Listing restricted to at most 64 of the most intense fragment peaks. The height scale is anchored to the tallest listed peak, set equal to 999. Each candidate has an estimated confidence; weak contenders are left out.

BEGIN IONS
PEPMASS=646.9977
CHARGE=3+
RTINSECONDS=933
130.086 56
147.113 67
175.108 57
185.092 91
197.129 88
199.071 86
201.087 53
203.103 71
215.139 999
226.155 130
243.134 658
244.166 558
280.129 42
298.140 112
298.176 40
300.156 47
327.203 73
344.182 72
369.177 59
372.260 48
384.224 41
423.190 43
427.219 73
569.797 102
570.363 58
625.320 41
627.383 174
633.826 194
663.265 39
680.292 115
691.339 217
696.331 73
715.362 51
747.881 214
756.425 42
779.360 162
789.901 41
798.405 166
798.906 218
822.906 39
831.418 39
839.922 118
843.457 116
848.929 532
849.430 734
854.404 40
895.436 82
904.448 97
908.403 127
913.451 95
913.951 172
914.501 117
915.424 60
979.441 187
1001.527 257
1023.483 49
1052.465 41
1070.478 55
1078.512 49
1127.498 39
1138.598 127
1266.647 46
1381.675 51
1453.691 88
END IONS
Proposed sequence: LETTLDGAHSASEGPTKPK [firm, 99%]
Mods: none
Molecular formula: C82H135N23O31
Calculated monoisotopic mass: 1937.9694 Da
Mass error: +0.9 ppm
Bonds covered: 16 of 18
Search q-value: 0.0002
Source protein: Frmpd3 (Frmpd3, A0A3G0YW97)
Protein positions: 1200-1218
Measured neutral mass: 1937.971 Da
Order not shown by the fragments: G7-A8, P15-T16
Peak annotations: y1-NH3+ (130.086), y1+ (147.113), internal-TT-CO (175.108), internal-TT-H2O (185.092), internal-TT (203.103), a2+ (215.139), y2-H2O+ (226.155), b2+ (243.134), y2+ (244.166), internal-PTK (327.203), b3+ (344.182), y3+ (372.260), internal-GPTK (384.224), b4-H2O+ (427.219), y11++ (569.797), y5+ (570.363), y6+ (627.383), y13++ (633.826), y14++ (691.339), y15++ (747.881), y7+ (756.425), y16++ (798.405), y16++ 13C (798.906), y17-H2O++ (839.922), y8+ (843.457), y17++ (848.929), y17++ 13C (849.430), y18-H2O++ (904.448), y18++ (913.451), y18++ 13C (913.951), y9+ (914.501), y10+ (1001.527), b11-H2O+ (1078.512), y13+ (1266.647), y14+ (1381.675)
Another precursor seems to contribute: ESVAEVQEM[Oxidation]EK (2+, m/z 647.80): y3+ (423.190), y5+ (680.292), y6+ (779.360), y7+ (908.403), y8+ (979.441)

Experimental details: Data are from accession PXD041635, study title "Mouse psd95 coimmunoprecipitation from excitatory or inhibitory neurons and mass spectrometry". The sample under study is from Mus musculus. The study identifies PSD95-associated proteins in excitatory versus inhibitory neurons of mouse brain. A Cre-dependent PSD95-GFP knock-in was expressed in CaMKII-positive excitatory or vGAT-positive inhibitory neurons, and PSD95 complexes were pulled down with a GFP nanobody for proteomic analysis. Conditions of this sample: genotype: PSD95-GFP knock-in, Cre in vGAT inhibitory neurons; neuron type: inhibitory; extract: GFP nanobody pull-down of PSD95 complexes. Digest: trypsin. Fragment spectra were generated by HCD and measured on LTQ.